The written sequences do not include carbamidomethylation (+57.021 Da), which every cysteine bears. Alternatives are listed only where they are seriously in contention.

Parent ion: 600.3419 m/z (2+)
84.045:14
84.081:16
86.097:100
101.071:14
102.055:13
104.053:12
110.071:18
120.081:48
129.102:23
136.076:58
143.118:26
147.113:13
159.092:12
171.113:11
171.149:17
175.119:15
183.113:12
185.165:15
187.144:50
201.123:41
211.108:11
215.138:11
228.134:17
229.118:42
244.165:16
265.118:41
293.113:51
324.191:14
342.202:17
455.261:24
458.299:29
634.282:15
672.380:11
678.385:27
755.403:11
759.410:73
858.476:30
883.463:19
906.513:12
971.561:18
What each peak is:
y1 +R: 175.119
y6: 672.380
y7 +S: 759.410
y8 +V: 858.476
y9 +L: 971.561
b2 +EV: 229.118
b3 +L: 342.202
b2-H2O: 211.108
b3-H2O: 324.191
a1: 102.055
a2: 201.123
immonium E-H2O: 84.045
immonium L/I: 86.097
Assignment: EVLVSNGVLNR (confidence 99%)
Mass error: +1.9 ppm
Matched intensity: 39%
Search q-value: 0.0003

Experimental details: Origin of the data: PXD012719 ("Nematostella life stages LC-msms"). The sample was prepared from Nematostella vectensis. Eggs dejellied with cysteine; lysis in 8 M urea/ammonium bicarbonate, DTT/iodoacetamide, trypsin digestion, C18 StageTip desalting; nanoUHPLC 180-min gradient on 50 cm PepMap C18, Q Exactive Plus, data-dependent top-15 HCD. Protein digestion was performed with trypsin. The software merged each recognised isotope cluster into one peak at charge 1.